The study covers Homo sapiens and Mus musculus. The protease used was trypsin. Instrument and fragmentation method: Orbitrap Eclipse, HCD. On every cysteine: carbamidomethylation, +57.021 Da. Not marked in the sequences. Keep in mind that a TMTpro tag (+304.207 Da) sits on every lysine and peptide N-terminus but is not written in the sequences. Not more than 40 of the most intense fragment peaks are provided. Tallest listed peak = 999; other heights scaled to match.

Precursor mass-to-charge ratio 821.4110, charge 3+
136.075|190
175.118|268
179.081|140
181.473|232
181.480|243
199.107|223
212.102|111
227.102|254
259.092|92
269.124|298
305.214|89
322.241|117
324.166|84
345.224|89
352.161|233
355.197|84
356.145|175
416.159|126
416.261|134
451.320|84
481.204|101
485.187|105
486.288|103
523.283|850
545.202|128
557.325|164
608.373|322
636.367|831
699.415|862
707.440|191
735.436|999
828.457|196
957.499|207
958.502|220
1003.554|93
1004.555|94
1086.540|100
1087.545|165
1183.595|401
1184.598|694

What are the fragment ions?
175.12 -> y1 +R, 345.22 -> y3 +AV, 416.26 -> y4 +A, 699.42 -> y7 +PSV, 828.46 -> y8 +E, 957.50 -> y9 +E, 1086.54 -> y10 +E, 1183.60 -> y11 +P, 523.28 -> b1 +W(+31.99), 636.37 -> b2 +I, 735.44 -> b3 +V, 1003.55 -> b7, 608.37 -> a2, 707.44 -> a3, 199.11 -> internal EP-CO, 212.10 -> internal PGG, 227.10 -> internal EP, 259.09 -> internal EE, 269.12 -> internal PGGG, 355.20 -> internal PSVA, 356.15 -> internal EPE, 416.16 -> internal PGGGM(+15.99), 485.19 -> internal EPEE, 545.20 -> internal PGGGM(+15.99)E, 305.21 -> whole tag, 958.50 -> y9 isotope, 1004.56 -> b7 isotope

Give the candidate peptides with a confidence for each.
W(+31.99)IVPGGGM(+15.99)EPEEEPSVAAVR (confidence 85%); W(+31.99)IVP(+15.99)GGGMEPEEEPSVAAVR (confidence 5%)
Too few site-determining ions to place the modification firmly.

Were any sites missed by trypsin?
Count: 0.

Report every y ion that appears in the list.
y1, y3, y4, y7, y8, y9, y10 and y11.

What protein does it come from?
Diphosphoinositol polyphosphate phosphohydrolase 1 (NUDT3, O95989, Homo sapiens), residues 46 to 65; number of other genes with the same peptide: 2.